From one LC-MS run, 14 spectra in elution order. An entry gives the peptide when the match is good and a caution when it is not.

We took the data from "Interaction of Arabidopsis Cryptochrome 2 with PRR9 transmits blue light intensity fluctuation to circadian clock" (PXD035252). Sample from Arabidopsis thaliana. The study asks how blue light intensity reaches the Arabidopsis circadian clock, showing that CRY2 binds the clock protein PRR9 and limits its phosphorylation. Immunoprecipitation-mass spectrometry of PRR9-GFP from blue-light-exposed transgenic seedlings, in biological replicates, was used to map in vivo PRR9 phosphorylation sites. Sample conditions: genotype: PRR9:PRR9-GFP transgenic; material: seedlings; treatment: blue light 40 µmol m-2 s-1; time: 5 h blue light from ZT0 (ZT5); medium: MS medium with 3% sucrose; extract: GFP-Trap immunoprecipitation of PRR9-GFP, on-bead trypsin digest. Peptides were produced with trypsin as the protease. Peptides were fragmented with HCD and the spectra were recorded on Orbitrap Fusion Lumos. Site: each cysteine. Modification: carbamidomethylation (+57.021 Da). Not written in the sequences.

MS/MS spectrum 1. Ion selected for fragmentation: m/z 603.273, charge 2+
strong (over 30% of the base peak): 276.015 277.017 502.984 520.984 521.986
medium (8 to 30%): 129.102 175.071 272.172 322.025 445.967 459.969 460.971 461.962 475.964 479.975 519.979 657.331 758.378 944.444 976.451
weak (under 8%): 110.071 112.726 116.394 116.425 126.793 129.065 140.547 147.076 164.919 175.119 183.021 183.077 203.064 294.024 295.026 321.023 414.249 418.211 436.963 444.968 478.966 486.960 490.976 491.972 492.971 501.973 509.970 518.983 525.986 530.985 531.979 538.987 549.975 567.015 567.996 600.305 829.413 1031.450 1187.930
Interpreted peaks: [(175.119, "y1 +R"), (272.172, "y2 +P"), (414.249, "y4 +AA"), (600.305, "y6 +GE"), (657.331, "y7 +G"), (758.378, "y8 +T"), (829.413, "y9 +A"), (944.444, "y10 +D"), (175.071, "b2 +SS"), (147.076, "a2")]
Call: SSSDATGGEAAPR
ID confidence: 90%
Intensity explained: 14%

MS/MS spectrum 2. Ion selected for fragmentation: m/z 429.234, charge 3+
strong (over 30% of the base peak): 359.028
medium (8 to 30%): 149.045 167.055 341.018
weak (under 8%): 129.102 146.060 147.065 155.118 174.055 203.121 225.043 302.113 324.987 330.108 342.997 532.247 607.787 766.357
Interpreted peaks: nothing assigned
Call: AASVTRPLDAER
ID confidence: 60%

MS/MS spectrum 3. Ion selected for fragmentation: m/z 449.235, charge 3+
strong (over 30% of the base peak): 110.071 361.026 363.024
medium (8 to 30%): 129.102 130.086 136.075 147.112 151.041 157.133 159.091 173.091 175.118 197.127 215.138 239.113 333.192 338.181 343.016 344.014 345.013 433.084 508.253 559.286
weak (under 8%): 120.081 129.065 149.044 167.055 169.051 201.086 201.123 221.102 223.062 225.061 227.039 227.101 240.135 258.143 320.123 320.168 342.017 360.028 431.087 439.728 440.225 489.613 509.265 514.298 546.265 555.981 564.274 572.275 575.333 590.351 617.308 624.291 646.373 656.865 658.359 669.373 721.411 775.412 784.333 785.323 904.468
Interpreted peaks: [(147.112, "y1 +K"), (646.373, "y5"), (775.412, "y6 +E"), (904.468, "y7 +E"), (129.102, "y1-H2O"), (130.086, "y1-NH3"), (258.143, "y2-H2O"), (508.253, "y8-NH3++"), (572.275, "y9-H2O++"), (157.133, "a2")]
Call: LAEQEEKELEK
ID confidence: 90%
Intensity explained: 15%
Likely interfering peptide: HTVPEWK/2 at m/z 448.73, with b2 239.113, y2 333.192, b3 338.181, y4 559.286, b5 564.274, y5 658.359

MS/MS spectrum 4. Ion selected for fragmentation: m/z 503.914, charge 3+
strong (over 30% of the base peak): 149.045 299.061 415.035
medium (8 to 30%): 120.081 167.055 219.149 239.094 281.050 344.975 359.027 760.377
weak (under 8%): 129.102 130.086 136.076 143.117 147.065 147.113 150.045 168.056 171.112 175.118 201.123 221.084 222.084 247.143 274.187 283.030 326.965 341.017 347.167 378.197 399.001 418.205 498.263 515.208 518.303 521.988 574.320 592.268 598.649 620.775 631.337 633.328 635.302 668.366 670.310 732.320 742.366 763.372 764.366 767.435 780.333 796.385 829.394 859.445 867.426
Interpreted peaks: [(175.118, "y1 +R"), (518.303, "y4 +QSK"), (633.328, "y5 +D"), (796.385, "y6 +Y"), (867.426, "y7 +A"), (592.268, "y10++ +DSN"), (620.775, "y11++ +G"), (670.310, "y12++ +V"), (171.112, "b2 +GI"), (143.117, "a2"), (136.076, "imm Y")]
Call: GIVGDSNAYDQSKR
ID confidence: 90%
Intensity explained: 7%
Likely interfering peptide: FVEGPVSGSK/2 at m/z 503.76, with y1 147.113, b2 247.143, y4 378.197, y6 574.320, y7 631.337, y8 760.377, y9 859.445

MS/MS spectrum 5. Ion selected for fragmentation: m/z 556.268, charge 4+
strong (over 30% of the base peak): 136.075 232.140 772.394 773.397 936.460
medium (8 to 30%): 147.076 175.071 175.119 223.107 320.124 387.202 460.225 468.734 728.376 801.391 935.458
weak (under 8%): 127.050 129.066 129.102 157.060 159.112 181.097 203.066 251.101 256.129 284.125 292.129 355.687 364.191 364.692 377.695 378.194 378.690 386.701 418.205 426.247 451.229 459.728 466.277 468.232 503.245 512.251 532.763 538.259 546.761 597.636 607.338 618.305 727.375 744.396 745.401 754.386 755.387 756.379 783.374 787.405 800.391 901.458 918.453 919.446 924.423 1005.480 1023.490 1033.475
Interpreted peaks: [(175.119, "y1 +R"), (466.277, "y4 +PPP"), (901.458, "y8"), (451.229, "y8++"), (607.338, "y11++ +ALK"), (787.405, "y15++"), (136.075, "imm Y")]
Call: GDPYSEGDSTALKPHSNPPPR
ID confidence: 90%
Intensity explained: 18%

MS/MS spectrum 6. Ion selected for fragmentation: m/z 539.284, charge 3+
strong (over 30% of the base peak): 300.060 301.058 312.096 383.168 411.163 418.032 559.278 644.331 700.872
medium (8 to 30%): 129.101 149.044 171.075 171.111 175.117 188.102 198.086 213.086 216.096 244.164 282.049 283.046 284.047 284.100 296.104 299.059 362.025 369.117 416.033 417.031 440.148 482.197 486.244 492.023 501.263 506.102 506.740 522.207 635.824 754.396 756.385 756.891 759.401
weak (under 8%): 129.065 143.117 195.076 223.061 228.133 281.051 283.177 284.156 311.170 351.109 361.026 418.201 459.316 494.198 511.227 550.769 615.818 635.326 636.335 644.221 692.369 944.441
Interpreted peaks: [(175.117, "y1 +R"), (459.316, "y3 +RK"), (559.278, "y9++"), (615.818, "y10++ +I"), (644.331, "y11++ +G"), (700.872, "y12++ +I"), (501.263, "y13+++ +T"), (216.096, "b2 +NT"), (944.441, "y7-NH3"), (550.769, "y9-NH3++"), (635.326, "y11-H2O++"), (198.086, "b2-H2O"), (311.170, "b3-H2O"), (188.102, "a2"), (228.133, "internal-GIG")]
Call: NTIGIGVEEEDRKR
ID confidence: 90%
Intensity explained: 32%

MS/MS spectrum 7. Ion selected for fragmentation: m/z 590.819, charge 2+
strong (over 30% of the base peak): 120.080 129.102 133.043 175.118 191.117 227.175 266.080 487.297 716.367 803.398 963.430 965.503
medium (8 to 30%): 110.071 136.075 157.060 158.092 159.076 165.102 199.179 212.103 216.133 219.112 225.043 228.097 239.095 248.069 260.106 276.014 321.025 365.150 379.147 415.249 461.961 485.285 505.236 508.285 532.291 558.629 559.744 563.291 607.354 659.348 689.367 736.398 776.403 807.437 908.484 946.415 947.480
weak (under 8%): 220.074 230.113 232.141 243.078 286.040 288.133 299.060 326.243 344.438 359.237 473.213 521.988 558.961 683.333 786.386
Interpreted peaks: [(175.118, "y1 +R"), (508.285, "y4 +VFS"), (607.354, "y5 +V"), (736.398, "y6 +E"), (807.437, "y7 +A"), (908.484, "y8 +T"), (965.503, "y9 +G"), (216.133, "b2 +SK"), (158.092, "y1-NH3"), (212.103, "internal-GTA-H2O"), (230.113, "internal-GTA"), (120.080, "imm F")]
Call: SKGTAEVVFSR
ID confidence: 99%
Intensity explained: 22%
Likely interfering peptide: AFCSGGDQALR/2 at m/z 591.27, with b2 219.112, y3 359.237, y4 487.297, y6 659.348, y7 716.367, y8 803.398, y9 963.430

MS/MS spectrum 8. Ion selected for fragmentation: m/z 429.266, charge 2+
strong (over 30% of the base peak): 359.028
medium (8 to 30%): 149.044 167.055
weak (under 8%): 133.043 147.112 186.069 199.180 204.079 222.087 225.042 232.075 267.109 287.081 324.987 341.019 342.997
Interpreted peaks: [(147.112, "y1 +K"), (199.180, "a2")]
Call: LIHTFVK
ID confidence: 60%

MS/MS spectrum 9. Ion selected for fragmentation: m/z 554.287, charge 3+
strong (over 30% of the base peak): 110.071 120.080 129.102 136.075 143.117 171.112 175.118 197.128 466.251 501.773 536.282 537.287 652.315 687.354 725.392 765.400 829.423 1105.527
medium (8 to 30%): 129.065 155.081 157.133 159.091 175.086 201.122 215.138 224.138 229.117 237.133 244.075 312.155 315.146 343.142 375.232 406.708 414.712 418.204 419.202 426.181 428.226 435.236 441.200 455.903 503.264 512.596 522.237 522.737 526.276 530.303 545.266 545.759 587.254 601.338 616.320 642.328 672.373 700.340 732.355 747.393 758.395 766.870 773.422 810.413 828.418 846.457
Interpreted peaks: [(175.118, "y1 +R"), (435.236, "y3 +YP"), (536.282, "y4 +T"), (1105.527, "y9"), (766.870, "y13++"), (418.204, "y3-NH3"), (120.080, "b3-H2O++"), (136.075, "imm Y"), (159.091, "imm W")]
Call: KAGWLPDNDKTYPR
ID confidence: 90%
Intensity explained: 16%

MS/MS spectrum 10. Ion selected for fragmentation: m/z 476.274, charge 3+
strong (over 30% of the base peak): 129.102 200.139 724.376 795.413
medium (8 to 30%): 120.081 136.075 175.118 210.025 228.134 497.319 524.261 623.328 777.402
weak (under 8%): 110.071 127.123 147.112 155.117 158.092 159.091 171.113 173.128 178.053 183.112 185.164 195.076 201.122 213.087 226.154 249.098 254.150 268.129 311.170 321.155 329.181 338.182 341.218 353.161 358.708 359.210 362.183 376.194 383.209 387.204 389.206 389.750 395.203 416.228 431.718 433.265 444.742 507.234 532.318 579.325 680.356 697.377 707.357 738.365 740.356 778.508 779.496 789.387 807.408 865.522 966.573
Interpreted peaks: [(175.118, "y1 +R"), (497.319, "y4 +PKP"), (341.218, "y6++ +AL"), (389.750, "y7++ +P"), (865.522, "y8 +S"), (433.265, "y8++"), (966.573, "y9 +T"), (532.318, "y10++ +P"), (201.122, "b2 +LS"), (158.092, "y1-NH3"), (183.112, "b2-H2O"), (173.128, "a2"), (136.075, "imm Y")]
Call: LSYPTSPALPKPR
ID confidence: 90%
Intensity explained: 13%

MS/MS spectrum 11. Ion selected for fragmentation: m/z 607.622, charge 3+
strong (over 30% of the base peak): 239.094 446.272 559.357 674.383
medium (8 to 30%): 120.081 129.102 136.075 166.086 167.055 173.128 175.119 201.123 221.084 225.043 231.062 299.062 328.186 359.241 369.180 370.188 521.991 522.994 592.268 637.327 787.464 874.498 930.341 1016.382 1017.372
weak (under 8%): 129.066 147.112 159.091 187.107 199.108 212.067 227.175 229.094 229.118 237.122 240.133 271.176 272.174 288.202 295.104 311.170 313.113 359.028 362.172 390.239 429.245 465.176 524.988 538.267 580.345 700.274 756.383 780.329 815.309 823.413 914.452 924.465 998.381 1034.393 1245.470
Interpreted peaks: [(175.119, "y1 +R"), (288.202, "y2 +I"), (359.241, "y3 +A"), (446.272, "y4 +S"), (559.357, "y5 +I"), (674.383, "y6 +D"), (787.464, "y7 +L"), (874.498, "y8 +S"), (237.122, "b4++"), (1034.393, "b9"), (271.176, "y2-NH3"), (429.245, "y4-NH3"), (240.133, "b2-NH3"), (120.081, "b2-H2O++"), (369.180, "b3-NH3"), (700.274, "b6-NH3"), (815.309, "b7-NH3"), (930.341, "b8-NH3"), (465.176, "b8-H2O++"), (1016.382, "b9-H2O"), (1017.372, "b9-NH3"), (1245.470, "b11-NH3"), (173.128, "internal-SL-CO"), (201.123, "internal-SL"), (229.118, "internal-LD"), (231.062, "internal-DD")]
Call: QKESEDDDSLDISAIR
ID confidence: 99%
Intensity explained: 56%

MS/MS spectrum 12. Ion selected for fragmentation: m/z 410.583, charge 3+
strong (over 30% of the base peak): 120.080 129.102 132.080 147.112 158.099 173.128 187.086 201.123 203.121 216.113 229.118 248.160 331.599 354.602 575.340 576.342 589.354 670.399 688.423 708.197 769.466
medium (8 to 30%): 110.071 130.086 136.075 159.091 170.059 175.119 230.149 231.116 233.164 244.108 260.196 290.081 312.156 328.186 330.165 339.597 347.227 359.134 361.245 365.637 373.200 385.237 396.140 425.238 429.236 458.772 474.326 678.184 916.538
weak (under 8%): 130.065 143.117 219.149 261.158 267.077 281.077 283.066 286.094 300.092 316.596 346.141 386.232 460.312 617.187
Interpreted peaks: [(147.112, "y1 +K"), (670.399, "y7"), (769.466, "y8 +V"), (385.237, "y8++"), (916.538, "y9 +F"), (458.772, "y9++"), (201.123, "b2 +SI"), (129.102, "y1-H2O"), (130.086, "y1-NH3"), (173.128, "a2"), (120.080, "imm F")]
Call: SILFVGRPGVGK
ID confidence: 90%
Intensity explained: 25%
Likely interfering peptide: MVDLTLK/2 at m/z 410.24, with b2 231.116, y2 260.196, b3 346.141, y3 361.245, y4 474.326, y5 589.354, y6 688.423

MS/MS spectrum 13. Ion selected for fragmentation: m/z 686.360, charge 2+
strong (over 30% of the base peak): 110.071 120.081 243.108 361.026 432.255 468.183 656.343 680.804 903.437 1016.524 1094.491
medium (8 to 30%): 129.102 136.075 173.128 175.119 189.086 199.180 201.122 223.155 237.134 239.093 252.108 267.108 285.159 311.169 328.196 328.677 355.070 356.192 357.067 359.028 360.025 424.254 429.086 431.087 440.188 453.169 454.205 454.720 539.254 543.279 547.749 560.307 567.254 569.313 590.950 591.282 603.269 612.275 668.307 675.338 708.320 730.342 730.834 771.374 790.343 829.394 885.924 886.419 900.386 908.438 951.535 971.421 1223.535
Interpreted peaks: [(560.307, "y5"), (675.338, "y6 +D"), (903.437, "y8 +LD"), (1016.524, "y9 +L"), (243.108, "b3 +AGN"), (356.192, "b4 +I"), (129.102, "y1-H2O"), (543.279, "y5-NH3"), (886.419, "y8-NH3"), (908.438, "b9-H2O"), (328.196, "a4")]
Call: AGNILLDDNGEIK
ID confidence: 99%
Intensity explained: 20%
Likely interfering peptide: SENHVFADAIGHHIQNVVVHEGEHDSHGSIR/5 at m/z 686.33, with y1 175.119, y4 432.255, b4 468.183, b5 567.254, y5 569.313, y6 656.343, y7 771.374, b8 900.386, b9 971.421, y10 1094.491, y11 1223.535

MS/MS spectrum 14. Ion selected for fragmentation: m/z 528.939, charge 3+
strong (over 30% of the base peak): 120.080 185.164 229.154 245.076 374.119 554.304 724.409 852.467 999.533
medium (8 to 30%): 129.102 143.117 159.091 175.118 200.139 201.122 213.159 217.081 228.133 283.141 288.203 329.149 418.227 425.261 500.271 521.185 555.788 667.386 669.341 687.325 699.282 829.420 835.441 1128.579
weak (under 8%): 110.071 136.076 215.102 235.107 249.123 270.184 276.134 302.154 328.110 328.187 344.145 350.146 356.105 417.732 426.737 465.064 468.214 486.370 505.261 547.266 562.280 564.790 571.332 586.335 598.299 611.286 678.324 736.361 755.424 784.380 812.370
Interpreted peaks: [(175.118, "y1 +R"), (288.203, "y2 +L"), (425.261, "y3 +H"), (554.304, "y4 +E"), (667.386, "y5 +I"), (724.409, "y6 +G"), (852.467, "y7 +Q"), (426.737, "y7++"), (999.533, "y8 +F"), (500.271, "y8++"), (1128.579, "y9 +E"), (564.790, "y9++"), (736.361, "y12++ +VDE"), (213.159, "b2 +LV"), (328.187, "b3 +D"), (835.441, "y7-NH3"), (417.732, "y7-H2O++"), (418.227, "y7-NH3++"), (555.788, "y9-H2O++"), (185.164, "a2"), (215.102, "internal-VD"), (217.081, "internal-DE-CO"), (245.076, "internal-DE"), (276.134, "internal-FQ"), (344.145, "internal-VDE"), (356.105, "internal-DEE-H2O"), (374.119, "internal-DEE"), (521.185, "internal-DEEF"), (110.071, "imm H"), (120.080, "imm F")]
Call: LVDEEFQGIEHLR
ID confidence: 99%
Intensity explained: 67%